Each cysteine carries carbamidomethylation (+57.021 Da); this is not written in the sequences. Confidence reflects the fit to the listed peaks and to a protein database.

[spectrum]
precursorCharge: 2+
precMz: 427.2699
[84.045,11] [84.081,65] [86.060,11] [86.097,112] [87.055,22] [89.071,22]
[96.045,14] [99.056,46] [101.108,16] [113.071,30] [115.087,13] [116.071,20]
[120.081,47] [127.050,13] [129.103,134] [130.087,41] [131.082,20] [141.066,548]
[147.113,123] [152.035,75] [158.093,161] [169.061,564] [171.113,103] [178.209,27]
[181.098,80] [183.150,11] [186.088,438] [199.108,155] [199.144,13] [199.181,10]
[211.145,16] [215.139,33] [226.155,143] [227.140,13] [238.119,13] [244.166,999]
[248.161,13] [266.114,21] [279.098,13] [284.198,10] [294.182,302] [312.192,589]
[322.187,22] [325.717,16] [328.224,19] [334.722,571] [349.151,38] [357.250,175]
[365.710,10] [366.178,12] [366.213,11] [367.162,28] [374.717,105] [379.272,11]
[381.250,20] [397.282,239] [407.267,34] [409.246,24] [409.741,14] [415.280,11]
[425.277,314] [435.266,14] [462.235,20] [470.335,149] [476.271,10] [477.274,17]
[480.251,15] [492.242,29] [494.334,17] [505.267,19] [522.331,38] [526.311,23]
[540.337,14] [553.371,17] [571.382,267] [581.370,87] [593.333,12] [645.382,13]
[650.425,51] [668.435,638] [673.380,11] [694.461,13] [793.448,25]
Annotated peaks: y1+ at 147.113; y2+ at 244.166; y3+ at 357.250; y4+ at 470.335; y1-H2O+ at 129.103; y1-NH3+ at 130.087; y2-H2O+ at 226.155; y2-NH3+ at 227.140; b3-H2O+ at 366.213; immonium K-NH3 at 84.081; immonium L/I at 86.097; immonium K at 101.108
Match: (ac)-ILDILPK, probability 0.90
Mods: acetylation on the N-terminus
Molecular formula: C41H72N8O11
Theoretical neutral mass: 852.5321 Da
Precursor mass error: -8.0 ppm
Intensity explained: 24%
Bonds covered: 4 of 6
Measured neutral mass: 852.525 Da

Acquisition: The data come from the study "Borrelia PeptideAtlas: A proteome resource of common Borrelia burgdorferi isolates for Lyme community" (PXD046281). The sample comes from Borreliella burgdorferi. Conditions of this sample: run type: fraction series; strain: B31-5A4; extract: total proteome, high pH reversed-phase fractionation; fraction: fraction 7.